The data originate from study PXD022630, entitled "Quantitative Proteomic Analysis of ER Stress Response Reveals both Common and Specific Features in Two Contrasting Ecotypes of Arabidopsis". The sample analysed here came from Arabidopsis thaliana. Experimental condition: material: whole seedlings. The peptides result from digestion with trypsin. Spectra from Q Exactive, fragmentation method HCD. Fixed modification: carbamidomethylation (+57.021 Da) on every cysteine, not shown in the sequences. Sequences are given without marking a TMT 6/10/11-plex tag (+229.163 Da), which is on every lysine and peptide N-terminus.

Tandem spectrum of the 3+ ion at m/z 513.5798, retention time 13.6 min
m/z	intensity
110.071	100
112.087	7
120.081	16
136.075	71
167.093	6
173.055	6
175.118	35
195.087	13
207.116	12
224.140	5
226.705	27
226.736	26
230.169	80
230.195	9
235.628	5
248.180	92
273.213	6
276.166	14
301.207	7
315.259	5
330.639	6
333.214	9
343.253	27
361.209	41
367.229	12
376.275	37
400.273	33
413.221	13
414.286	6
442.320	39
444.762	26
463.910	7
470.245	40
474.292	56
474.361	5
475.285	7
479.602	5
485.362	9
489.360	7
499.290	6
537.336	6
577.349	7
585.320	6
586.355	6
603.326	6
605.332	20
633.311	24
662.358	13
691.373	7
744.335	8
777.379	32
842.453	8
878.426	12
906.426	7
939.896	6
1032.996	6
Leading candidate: MLMGDEYGHTR
ID confidence: high
Molecular formula: C62[13C]4H104N17[15N]O20S2
Theoretical neutral mass: 1537.7220 Da
Precursor mass error: -2.9 ppm
Backbone bonds with an ion: 10 of 10
Identified fragments: y1+ 175.118; y2+ 276.166; y3+ 413.221; y3++ 207.116; y4+ 470.245; y4++ 235.628; y5+ 633.311; b1+ 361.209; b2+ 474.292; b3+ 605.332; b4+ 662.358; b5+ 777.379; b6+ 906.426; y6-H2O+ 744.335; a1+ 333.214; a6+ 878.426; int. GH-CO 167.093; int. GD 173.055; int. GH 195.087; immonium H 110.071; immonium R-NH3 112.087; immonium Y 136.075; cleaved tag 230.169